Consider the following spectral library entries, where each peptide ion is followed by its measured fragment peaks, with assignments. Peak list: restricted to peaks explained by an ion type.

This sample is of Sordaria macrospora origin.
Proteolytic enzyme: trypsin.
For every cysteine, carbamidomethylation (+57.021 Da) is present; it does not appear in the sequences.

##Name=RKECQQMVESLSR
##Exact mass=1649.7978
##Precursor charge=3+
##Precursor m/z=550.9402
m/z, height, assignment
133.0432, 12, immonium C(cam)
175.1188, 9, y(1)
245.1244, 5, y(2)-NH3
296.1558, 5, y(5)++
351.6707, 5, b(5)++
375.2346, 5, y(3)
396.2333, 5, b(3)-H2O
407.1878, 6, b(6)-NH3++
414.2467, 4, b(3)
415.7028, 6, b(6)++
462.2674, 43, y(4)
472.7070, 7, b(7)-NH3++
481.2198, 6, b(7)++
545.2678, 5, prec-NH3+++
573.2997, 12, y(5)-H2O
574.2816, 7, b(4)
591.3096, 100, y(5)
685.3110, 5, b(5)-NH3
690.3784, 98, y(6)
702.3334, 15, b(5)
802.3954, 5, a(6)
813.3652, 5, b(6)-NH3
821.4165, 62, y(7)
830.3936, 12, b(6)
931.4641, 4, y(8)-H2O
932.4513, 14, y(8)-NH3
949.4745, 15, y(8)
961.4332, 9, b(7)
//
Estimated confidence: firm, 99%

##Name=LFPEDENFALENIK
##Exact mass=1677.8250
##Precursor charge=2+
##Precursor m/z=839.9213
m/z, height, assignment
129.1019, 19, y(1)-H2O
147.1128, 20, y(1)
199.1077, 33, PE-CO internal
227.1030, 42, PE internal
233.1653, 62, a(2)
260.1970, 10, y(2)
342.1299, 29, PED internal
374.2396, 22, y(3)
471.1725, 21, PEDE internal
503.2814, 17, y(4)
585.2144, 10, PEDEN internal
616.3636, 30, y(5)
687.4022, 40, y(6)
709.8436, 100, y(12)++
732.2822, 15, PEDENF internal
834.4664, 34, y(7)
1077.5497, 21, y(9)
1192.5825, 84, y(10)
1321.6230, 46, y(11)
1400.6538, 32, y(12)-H2O
1418.6865, 70, y(12)
//
Estimated confidence: firm, 99%

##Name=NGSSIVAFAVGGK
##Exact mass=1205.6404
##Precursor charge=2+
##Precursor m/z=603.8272
m/z, height, assignment
84.0813, 8, immonium K-NH3
86.0969, 48, immonium L/I
87.0556, 10, a(1)
120.0811, 13, immonium F
129.1024, 18, y(1)-H2O
144.0768, 11, a(2)
147.1123, 7, y(1)
172.0717, 42, b(2)
204.1344, 6, y(2)
241.0931, 20, b(3)-H2O
242.0766, 10, b(3)-NH3
259.1040, 14, b(3)
261.1561, 42, y(3)
290.1498, 8, AFA internal
328.1248, 27, b(4)-H2O
329.1100, 8, b(4)-NH3
346.1353, 6, b(4)
360.2240, 33, y(4)
389.2186, 14, VAFA internal
431.2648, 23, y(5)
441.2060, 6, b(5)-H2O
578.3313, 34, y(6)
649.3671, 71, y(7)
748.4390, 100, y(8)
861.5181, 25, y(9)
948.5525, 41, y(10)
1035.5806, 11, y(11)
//
Estimated confidence: firm, 99%

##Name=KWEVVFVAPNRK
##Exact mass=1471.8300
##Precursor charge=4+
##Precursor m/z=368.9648
m/z, height, assignment
120.0807, 82, immonium F
129.1022, 5, y(1)-H2O
143.1176, 8, VA-CO internal
171.1125, 6, VA internal
219.1490, 67, VF-CO internal
247.1439, 33, VF internal
315.1819, 6, b(2)
316.1282, 9, WE internal
318.1821, 4, FVA internal
386.2130, 13, b(6)-H2O++
400.2286, 2, y(3)-NH3
415.1974, 9, WEV internal
416.2466, 11, y(7)++
417.2558, 4, y(3)
426.2138, 4, b(3)-H2O
439.2416, 3, APNR internal
444.2233, 17, b(3)
497.2847, 8, y(4)-NH3
514.3090, 85, y(4)
525.2786, 4, b(4)-H2O
543.2925, 53, b(4)
568.3210, 4, y(5)-NH3
585.3461, 100, y(5)
614.3636, 3, a(5)
642.3615, 8, b(5)
684.4144, 25, y(6)
//
Estimated confidence: firm, 99%

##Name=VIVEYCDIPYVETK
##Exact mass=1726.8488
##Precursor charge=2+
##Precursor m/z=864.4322
m/z, height, assignment
136.0757, 6, immonium Y
147.1124, 4, y(1)
185.1647, 47, a(2)
201.1235, 7, VE-CO internal
213.1600, 58, b(2)
229.1182, 18, VE internal
248.1604, 9, y(2)
261.1233, 5, PY internal
276.0647, 3, CD internal
312.2283, 12, b(3)
324.1007, 4, YC internal
342.2017, 8, IVE internal
359.1926, 11, y(3)-H2O
360.1910, 4, PYV internal
377.2029, 10, y(3)
392.1810, 8, VEY internal
413.2756, 3, a(4)
439.1286, 9, YCD internal
441.2695, 9, b(4)
476.2704, 8, y(4)
489.2352, 9, DIPY internal
552.2125, 5, VEYC internal
568.1690, 4, EYCD internal
590.2777, 4, PYVET internal
718.3772, 5, y(6)-H2O
736.3882, 100, y(6)
849.4718, 18, y(7)
879.3907, 3, b(7)
964.4954, 21, y(8)
1124.5293, 32, y(9)
1287.5916, 35, y(10)
1416.6353, 26, y(11)
1515.7048, 18, y(12)
//
Estimated confidence: firm, 99%

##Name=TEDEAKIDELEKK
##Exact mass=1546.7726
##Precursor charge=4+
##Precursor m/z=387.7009
m/z, height, assignment
129.1022, 100, y(1)-H2O
130.0864, 14, y(1)-NH3
147.1127, 19, y(1)
203.1022, 28, a(2)
213.0865, 7, b(2)-H2O
231.0972, 12, b(2)
275.2080, 21, y(2)
314.6867, 9, y(5)-H2O++
404.2505, 14, y(3)
517.3363, 18, y(4)
592.8265, 9, y(10)-H2O++
628.3633, 8, y(5)-H2O
646.3779, 9, y(5)
761.4010, 26, y(6)
874.4850, 31, y(7)
1073.6157, 24, y(9)
//
Estimated confidence: firm, 99%